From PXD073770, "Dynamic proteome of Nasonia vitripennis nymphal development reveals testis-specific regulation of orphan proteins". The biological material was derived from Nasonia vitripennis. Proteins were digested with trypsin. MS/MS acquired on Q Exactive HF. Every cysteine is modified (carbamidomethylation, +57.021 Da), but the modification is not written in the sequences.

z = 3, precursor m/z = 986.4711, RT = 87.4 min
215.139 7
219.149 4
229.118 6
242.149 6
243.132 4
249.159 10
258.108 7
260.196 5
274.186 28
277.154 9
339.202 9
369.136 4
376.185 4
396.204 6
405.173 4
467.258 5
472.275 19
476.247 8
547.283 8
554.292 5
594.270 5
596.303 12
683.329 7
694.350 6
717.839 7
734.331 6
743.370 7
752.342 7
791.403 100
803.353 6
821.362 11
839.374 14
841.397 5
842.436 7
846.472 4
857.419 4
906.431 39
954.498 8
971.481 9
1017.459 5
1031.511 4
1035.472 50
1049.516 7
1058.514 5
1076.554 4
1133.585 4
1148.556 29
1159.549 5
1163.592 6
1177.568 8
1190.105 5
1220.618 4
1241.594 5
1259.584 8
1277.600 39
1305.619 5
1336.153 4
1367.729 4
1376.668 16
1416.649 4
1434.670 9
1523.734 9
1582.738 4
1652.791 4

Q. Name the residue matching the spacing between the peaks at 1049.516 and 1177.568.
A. The gap amounts to 128.052; the matching residue is glutamine (Q) at residue mass 128.059.

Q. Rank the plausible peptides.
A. YLTDTSASPLQQEFVEIEDPFASDVR - 99%

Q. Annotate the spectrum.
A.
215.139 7 LT internal
219.149 4 none
229.118 6 VE internal
242.149 6 LQ internal
243.132 4 EI internal
249.159 10 a2
258.108 7 QE internal
260.196 5 none
274.186 28 y2
277.154 9 b2
339.202 9 PLQ internal
369.136 4 none
376.185 4 EFV internal
396.204 6 y7²⁺
405.173 4 QEF internal
467.258 5 PLQQ internal
472.275 19 none
476.247 8 y4
547.283 8 y5
554.292 5 none
594.270 5 b5
596.303 12 PLQQE internal
683.329 7 none
694.350 6 y6
717.839 7 none
734.331 6 b7-H2O
743.370 7 PLQQEF internal
752.342 7 b7
791.403 100 y7
803.353 6 none
821.362 11 b8-H2O
839.374 14 b8
841.397 5 none
842.436 7 none
846.472 4 none
857.419 4 none
906.431 39 y8
954.498 8 none
971.481 9 none
1017.459 5 y9-H2O
1031.511 4 b10-H2O
1035.472 50 y9
1049.516 7 b10
1058.514 5 none
1076.554 4 none
1133.585 4 none
1148.556 29 y10
1159.549 5 b11-H2O
1163.592 6 none
1177.568 8 b11
1190.105 5 none
1220.618 4 none
1241.594 5 none
1259.584 8 y11-H2O
1277.600 39 y11
1305.619 5 b12
1336.153 4 none
1367.729 4 none
1376.668 16 y12
1416.649 4 b13-H2O
1434.670 9 b13
1523.734 9 y13
1582.738 4 none
1652.791 4 y14

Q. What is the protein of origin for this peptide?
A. Presequence protease, mitochondrial (100120144, A0A7M7G4T9), residues 311 to 336.

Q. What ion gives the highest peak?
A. That peak, m/z 791.403, is y7: the last 7 residues (PFASDVR), charge 1+.

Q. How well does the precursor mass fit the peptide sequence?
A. The theoretical m/z is 986.4732, which gives an error of -2.1 ppm.

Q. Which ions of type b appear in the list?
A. b2, b5, b7, b8, b10, b11, b12 and b13.